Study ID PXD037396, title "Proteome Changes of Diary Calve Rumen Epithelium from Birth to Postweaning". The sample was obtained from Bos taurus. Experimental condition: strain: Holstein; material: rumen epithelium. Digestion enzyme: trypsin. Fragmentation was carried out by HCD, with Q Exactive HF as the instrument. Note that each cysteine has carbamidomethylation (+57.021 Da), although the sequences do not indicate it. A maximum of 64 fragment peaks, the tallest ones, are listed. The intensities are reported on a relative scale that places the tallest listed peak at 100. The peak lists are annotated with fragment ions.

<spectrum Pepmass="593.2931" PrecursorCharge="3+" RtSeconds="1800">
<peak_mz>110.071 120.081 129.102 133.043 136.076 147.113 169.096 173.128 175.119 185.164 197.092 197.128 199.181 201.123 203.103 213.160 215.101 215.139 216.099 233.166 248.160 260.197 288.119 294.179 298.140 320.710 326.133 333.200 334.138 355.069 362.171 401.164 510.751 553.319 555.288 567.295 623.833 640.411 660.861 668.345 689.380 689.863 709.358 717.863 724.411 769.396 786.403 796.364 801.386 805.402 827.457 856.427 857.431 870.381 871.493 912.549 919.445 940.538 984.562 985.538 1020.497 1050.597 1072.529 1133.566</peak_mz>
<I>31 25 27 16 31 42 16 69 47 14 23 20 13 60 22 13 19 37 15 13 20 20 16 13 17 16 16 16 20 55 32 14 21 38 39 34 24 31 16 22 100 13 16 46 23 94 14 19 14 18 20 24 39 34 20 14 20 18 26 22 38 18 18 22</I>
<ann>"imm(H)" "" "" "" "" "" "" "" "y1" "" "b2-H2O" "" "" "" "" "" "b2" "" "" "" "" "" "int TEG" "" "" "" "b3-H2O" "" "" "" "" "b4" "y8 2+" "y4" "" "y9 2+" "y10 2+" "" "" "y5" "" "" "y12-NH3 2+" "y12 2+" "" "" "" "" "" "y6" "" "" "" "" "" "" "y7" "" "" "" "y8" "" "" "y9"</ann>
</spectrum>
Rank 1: [Acetyl]-ATEGMILTNHDHQIR
Confidence: 0.99
Other candidates: none close
PTMs: acetylation on the N-terminus
Chemical formula: C74H120N24O25S
Explained intensity: 27%
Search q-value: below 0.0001
From protein: Gephyrin (GPHN, A0A3Q1N4F3)
Protein positions: 2-16
Organism: Bos taurus
Observed mass: 1776.857 Da